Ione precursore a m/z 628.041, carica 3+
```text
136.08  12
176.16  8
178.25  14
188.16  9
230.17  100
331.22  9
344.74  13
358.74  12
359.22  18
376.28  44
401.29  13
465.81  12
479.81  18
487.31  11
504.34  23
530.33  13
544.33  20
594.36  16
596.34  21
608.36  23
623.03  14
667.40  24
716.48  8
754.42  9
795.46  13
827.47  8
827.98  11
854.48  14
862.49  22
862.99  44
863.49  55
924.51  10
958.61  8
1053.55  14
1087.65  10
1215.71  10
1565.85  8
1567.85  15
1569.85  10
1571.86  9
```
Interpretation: (+229.16)-EK(+229.16)IEEQYQK(+229.16), 0.99
Mods: a TMT 6/10/11-plex tag on the N-terminus, a TMT 6/10/11-plex tag on K2 and a TMT 6/10/11-plex tag on K9
Formula: C76[13C]12H143N16[15N]3O25
Observed mass: 1881.101 Da
Stretches of unproven order: none
Peak labels:
```text
136.08  12 = immonium Y
176.16  8 = ?
178.25  14 = ?
188.16  9 = ?
230.17  100 = cleaved tag
331.22  9 = a1
344.74  13 = ?
358.74  12 = b2^2+
359.22  18 = b1
376.28  44 = y1
401.29  13 = ?
465.81  12 = ?
479.81  18 = b4^2+
487.31  11 = y2-17
504.34  23 = y2
530.33  13 = ?
544.33  20 = b5^2+
594.36  16 = ?
596.34  21 = ?
608.36  23 = b6^2+
623.03  14 = ?
667.40  24 = y3
716.48  8 = b2
754.42  9 = ?
795.46  13 = y4
827.47  8 = ?
827.98  11 = ?
854.48  14 = ?
862.49  22 = ?
862.99  44 = ?
863.49  55 = ?
924.51  10 = y5
958.61  8 = b4
1053.55  14 = y6
1087.65  10 = b5
1215.71  10 = b6
1565.85  8 = ?
1567.85  15 = ?
1569.85  10 = ?
1571.86  9 = ?
```

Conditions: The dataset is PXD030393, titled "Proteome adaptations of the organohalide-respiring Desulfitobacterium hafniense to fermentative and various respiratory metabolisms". The sample analysed here came from Desulfitobacterium hafniense DCB-2. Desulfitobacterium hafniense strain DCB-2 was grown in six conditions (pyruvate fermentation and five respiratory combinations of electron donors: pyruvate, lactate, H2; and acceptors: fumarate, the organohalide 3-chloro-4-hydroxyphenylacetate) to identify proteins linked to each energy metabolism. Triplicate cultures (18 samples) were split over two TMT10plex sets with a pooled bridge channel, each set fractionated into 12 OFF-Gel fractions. Recorded for this sample: strain: DCB-2; material: cells; extract: OFF-Gel peptide fraction; fraction: 01. The digest was prepared with trypsin. Instrument: Orbitrap Fusion Lumos, HCD.